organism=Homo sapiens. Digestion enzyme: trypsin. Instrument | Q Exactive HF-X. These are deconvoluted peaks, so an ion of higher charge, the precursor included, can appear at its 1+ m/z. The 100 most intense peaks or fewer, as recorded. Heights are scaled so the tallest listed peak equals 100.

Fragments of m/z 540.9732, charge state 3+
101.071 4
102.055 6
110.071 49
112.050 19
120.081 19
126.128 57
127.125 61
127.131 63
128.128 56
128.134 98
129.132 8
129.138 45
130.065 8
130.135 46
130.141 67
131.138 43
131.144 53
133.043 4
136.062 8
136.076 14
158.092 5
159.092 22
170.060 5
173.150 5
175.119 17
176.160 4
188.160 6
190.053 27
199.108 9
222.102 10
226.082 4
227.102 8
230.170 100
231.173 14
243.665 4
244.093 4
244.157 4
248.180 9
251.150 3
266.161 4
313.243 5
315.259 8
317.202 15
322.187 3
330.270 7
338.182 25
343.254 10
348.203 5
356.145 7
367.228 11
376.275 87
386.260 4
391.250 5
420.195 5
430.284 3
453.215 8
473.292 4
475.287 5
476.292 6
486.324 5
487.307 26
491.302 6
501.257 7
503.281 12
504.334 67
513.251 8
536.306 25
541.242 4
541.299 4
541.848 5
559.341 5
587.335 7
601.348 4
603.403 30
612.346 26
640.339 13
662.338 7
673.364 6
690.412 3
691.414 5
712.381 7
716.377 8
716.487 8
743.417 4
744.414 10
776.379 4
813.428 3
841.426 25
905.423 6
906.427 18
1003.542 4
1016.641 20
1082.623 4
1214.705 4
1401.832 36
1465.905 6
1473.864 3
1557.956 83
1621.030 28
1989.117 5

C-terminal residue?
K = lysine.

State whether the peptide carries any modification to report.
Yes. Reportable: acetylation on the N-terminus, oxidation on M1, a TMT 6/10/11-plex tag on K3 and a TMT 6/10/11-plex tag on K9.

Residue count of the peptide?
9 residues long.

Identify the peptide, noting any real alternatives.
(+42.01)-M(+15.99)DK(+229.16)NELVQK(+229.16) [0.99]

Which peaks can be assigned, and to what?
230.170 whole tag, 128.134 tag reporter, 376.275 y1, 130.141 tag reporter, 504.334 y2, 127.131 tag reporter, 127.125 tag reporter, 126.128 tag reporter, 128.128 tag reporter, 131.144 tag reporter, 130.135 tag reporter, 129.138 tag reporter, 131.138 tag reporter, 603.403 y3, 190.053 b1, 487.307 y2-NH3, 841.426 b5-CH4SO, 231.173 whole tag M+1, 716.377 internal DK(+229.16)NE, 716.487 y4, 129.132 tag reporter, 453.215 b5^2+, 662.338 b3, 712.381 b4-CH4SO, 587.335 internal DK(+229.16)N, 102.055 imm(E), 905.423 b5, 486.324 y2-H2O, 776.379 b4, 601.348 internal K(+229.16)NE, 244.157 y2-NH3^2+, 101.071 imm(Q)

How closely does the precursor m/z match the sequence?
By calculation the m/z is 540.9726, which means an error of +1.2 ppm.

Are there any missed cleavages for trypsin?
Number missed: 1, directly after K3.